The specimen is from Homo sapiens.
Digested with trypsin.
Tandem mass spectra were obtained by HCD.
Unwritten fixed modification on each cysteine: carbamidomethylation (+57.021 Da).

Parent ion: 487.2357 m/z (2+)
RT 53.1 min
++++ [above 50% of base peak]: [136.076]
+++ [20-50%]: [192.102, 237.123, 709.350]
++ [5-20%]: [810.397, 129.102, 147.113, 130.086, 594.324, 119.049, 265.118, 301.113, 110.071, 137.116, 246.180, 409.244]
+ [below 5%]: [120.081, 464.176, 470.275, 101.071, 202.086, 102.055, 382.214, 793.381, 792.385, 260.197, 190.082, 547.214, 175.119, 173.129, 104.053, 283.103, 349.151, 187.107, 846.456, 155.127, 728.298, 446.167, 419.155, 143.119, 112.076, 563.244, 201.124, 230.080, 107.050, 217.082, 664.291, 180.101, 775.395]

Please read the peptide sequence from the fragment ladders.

Precursor m/z 487.2357 at 2+ works out to 972.457 Da neutral mass.

Starting from water plus a proton (19.018), the y series reads from the C-terminus:
y1 147.113: +128.095 = K
y2 246.180: +99.067 = V
y3 409.244: +163.064 = Y
y5 594.324: +185.080 = a gap that may be A + N, or G + Q (this step gives no order)
y6 709.350: +115.026 = possibly D
y7 810.397: +101.047 = T
MH+ - last y ion: 163.07 = Y

That gives YT[115.026 Da][185.080 Da]YVK; these steps do not settle the rest.

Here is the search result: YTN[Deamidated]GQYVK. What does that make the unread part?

115.026 Da is N[Deamidated], whose residues add up to 115.027.
185.080 Da is GQ, whose residues add up to 185.080.
Peptide mass: 972.455 Da (calculated).

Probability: 99%
Peak assignments: y1 at 147.113, y2 at 246.180, y3 at 409.244, y5 at 594.324, y6 at 709.350, y7 at 810.397, b2 at 265.118, y1-H2O at 129.102, y1-NH3 at 130.086, y7-H2O at 792.385, b4-H2O at 419.155, b5-H2O at 547.214, a2 at 237.123, internal TN[Deamidated] at 217.082, internal N[Deamidated]GQ at 301.113, internal GQY at 349.151, internal N[Deamidated]GQY at 464.176, Q immonium at 101.071, Y immonium at 136.076